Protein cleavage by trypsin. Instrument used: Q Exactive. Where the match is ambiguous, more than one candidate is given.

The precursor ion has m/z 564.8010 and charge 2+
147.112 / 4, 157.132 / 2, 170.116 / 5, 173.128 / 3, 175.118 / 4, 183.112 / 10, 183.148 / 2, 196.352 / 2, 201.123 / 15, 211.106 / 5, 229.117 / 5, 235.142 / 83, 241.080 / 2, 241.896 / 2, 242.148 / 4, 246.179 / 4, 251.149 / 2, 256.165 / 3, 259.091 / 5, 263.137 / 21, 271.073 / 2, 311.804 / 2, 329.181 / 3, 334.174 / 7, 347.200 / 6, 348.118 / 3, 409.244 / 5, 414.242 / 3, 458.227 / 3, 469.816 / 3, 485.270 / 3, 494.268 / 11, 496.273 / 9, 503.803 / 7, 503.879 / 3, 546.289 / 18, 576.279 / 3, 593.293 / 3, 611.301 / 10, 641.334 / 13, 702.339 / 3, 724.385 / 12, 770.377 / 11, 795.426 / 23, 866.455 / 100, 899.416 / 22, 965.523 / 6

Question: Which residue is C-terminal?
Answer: K (lysine).

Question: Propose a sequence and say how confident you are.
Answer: YVAALDSYVK (confidence 99%)

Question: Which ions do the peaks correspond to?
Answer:
147.11  y(1)
201.12  int. LD-CO
229.12  int. LD
235.14  a(2)
242.15  int. VAA
246.18  y(2)
256.17  int. AAL
263.14  b(2)
334.17  b(3)
409.24  y(3)
496.27  y(4)
593.29  y(5)-H2O
611.30  y(5)
702.34  b(7)-H2O
724.39  y(6)
795.43  y(7)
866.46  y(8)
965.52  y(9)

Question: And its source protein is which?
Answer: (thale cress) hypothetical protein (AT9943_LOCUS14487, A0A7G2EV87), residues 1387 to 1396 (other genes whose proteins hold it: 5).